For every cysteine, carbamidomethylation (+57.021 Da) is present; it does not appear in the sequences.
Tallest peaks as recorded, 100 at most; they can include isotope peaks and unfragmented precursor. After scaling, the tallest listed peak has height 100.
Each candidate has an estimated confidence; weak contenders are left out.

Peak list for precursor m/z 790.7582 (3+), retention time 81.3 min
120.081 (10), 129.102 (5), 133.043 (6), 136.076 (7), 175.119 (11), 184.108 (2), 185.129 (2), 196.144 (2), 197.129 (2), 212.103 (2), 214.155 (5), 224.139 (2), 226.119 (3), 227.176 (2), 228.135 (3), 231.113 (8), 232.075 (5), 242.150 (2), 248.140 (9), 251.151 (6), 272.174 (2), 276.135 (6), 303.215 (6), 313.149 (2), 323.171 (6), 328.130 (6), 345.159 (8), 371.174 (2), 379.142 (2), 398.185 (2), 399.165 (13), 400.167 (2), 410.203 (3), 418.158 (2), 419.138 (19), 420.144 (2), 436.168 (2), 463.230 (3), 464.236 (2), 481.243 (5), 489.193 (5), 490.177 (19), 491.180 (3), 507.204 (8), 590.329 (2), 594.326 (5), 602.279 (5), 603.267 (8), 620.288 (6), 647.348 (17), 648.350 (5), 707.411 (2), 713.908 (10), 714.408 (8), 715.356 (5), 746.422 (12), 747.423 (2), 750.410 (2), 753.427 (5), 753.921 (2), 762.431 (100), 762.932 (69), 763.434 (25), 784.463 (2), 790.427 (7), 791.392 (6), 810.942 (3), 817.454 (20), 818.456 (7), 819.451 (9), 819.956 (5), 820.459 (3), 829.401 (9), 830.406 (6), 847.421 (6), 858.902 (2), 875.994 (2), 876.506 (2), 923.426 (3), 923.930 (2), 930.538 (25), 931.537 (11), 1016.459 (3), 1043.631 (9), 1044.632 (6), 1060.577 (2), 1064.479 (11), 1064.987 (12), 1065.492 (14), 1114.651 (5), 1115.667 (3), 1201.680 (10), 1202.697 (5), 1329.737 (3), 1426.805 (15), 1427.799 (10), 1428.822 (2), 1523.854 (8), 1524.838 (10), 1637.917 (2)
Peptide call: QFCAIINPPQSAILAVGSAEKR
Confidence: confident, 99%
Other candidates: n/a
Modified residues: only the fixed ones
Formula: C104H172N30O31S
Precursor mass error: +0.1 ppm
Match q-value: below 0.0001
Protein: Acetyltransferase component of pyruvate dehydrogenase complex (LOC101244498, A0A3Q7H441)
Neutral mass: 2369.253 Da
Stretches of unproven order: Q1-F2, S18-E20
Fragment annotation: [(120.08, "imm(F)"), (133.04, "imm(C(cam))"), (175.12, "y1"), (184.11, "internal-NP-CO"), (185.13, "internal-AI"), (212.10, "internal-NP"), (226.12, "internal-PQ"), (227.18, "internal-II"), (228.14, "internal-IN"), (232.08, "internal-CA"), (248.14, "a2"), (276.14, "b2"), (303.22, "y2"), (313.15, "internal-PQS"), (323.17, "internal-PPQ"), (345.16, "internal-CAI"), (379.14, "internal-FCA"), (410.20, "internal-PPQS"), (418.16, "b3-H2O"), (419.14, "b3-NH3"), (420.14, "b3-NH3 M+1"), (436.17, "b3"), (481.24, "internal-PPQSA"), (489.19, "b4-H2O"), (490.18, "b4-NH3"), (491.18, "b4-NH3 M+1"), (507.20, "b4"), (590.33, "y5"), (594.33, "internal-PPQSAI"), (602.28, "b5-H2O"), (603.27, "b5-NH3"), (620.29, "b5"), (647.35, "y6"), (648.35, "y6 M+1"), (713.91, "y14^2"), (714.41, "y14^2 M+1"), (715.36, "b6-H2O"), (746.42, "y7"), (747.42, "y7 M+1"), (753.43, "y15-H2O^2"), (762.43, "y15^2"), (762.93, "y15^2 M+1"), (763.43, "y15^2 M+2"), (810.94, "y16-NH3^2"), (817.45, "y8"), (818.46, "y8 M+1"), (819.45, "y16^2"), (819.96, "y16^2 M+1"), (820.46, "y16^2 M+2"), (829.40, "b7-H2O"), (830.41, "b7-H2O M+1"), (847.42, "b7"), (875.99, "y17^2"), (930.54, "y9"), (931.54, "y9 M+1"), (1043.63, "y10"), (1044.63, "y10 M+1"), (1114.65, "y11"), (1201.68, "y12"), (1329.74, "y13"), (1426.81, "y14"), (1427.80, "y14 M+1"), (1523.85, "y15"), (1637.92, "y16")]

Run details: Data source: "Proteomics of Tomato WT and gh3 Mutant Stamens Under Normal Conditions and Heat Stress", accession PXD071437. organism=Solanum lycopersicum. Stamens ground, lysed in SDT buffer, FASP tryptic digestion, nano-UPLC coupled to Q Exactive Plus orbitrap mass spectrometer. Conditions of this sample: strain: Micro-Tom; material: stamens from 10 mm floral buds. Digestion was done with trypsin.